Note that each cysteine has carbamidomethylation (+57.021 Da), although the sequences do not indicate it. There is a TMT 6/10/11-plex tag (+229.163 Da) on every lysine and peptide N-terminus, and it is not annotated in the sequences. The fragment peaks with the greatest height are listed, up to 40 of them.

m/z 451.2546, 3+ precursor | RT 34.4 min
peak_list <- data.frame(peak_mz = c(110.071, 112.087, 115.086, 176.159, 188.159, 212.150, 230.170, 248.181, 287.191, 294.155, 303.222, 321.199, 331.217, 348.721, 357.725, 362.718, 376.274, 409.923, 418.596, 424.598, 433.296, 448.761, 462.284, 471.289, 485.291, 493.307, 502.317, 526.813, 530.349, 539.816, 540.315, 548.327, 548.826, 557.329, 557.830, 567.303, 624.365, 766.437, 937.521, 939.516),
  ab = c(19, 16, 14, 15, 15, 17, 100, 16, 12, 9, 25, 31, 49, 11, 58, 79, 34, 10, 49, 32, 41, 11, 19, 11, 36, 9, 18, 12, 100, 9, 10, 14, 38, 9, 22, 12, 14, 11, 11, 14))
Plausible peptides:
* TPGRT[Phospho]PGK (prob. 0.99)
Chemical formula: C50[13C]8H101N14[15N]2O18P
Share of listed intensity explained: 58%
Backbone bonds with an ion: 6 of 7
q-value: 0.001
Protein match: Cell division cycle protein 20 homolog (CDC20, Q12834)
Organism: Homo sapiens
Order not fixed by the main ion series: P2-G3
Peak identities: y1 (376.27) | y2 (433.30) | y3 (530.35) | b1 (331.22) | b3 (485.29) | b4^2 (321.20) | y7-98^2 (462.28) | b4-17 (624.37) | b5-98^2 (362.72) | a1 (303.22) | precursor-98^3 (418.60) | imm(R-17) (112.09) | whole tag (230.17)

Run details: The material is from Homo sapiens. Recorded for this sample: material: biliary tract cancer cells; strain: KKU-100; time: 30 min; extract: Fe(III)-IMAC phosphopeptide enrichment. enzyme=trypsin. The mass spectrometer was Q Exactive.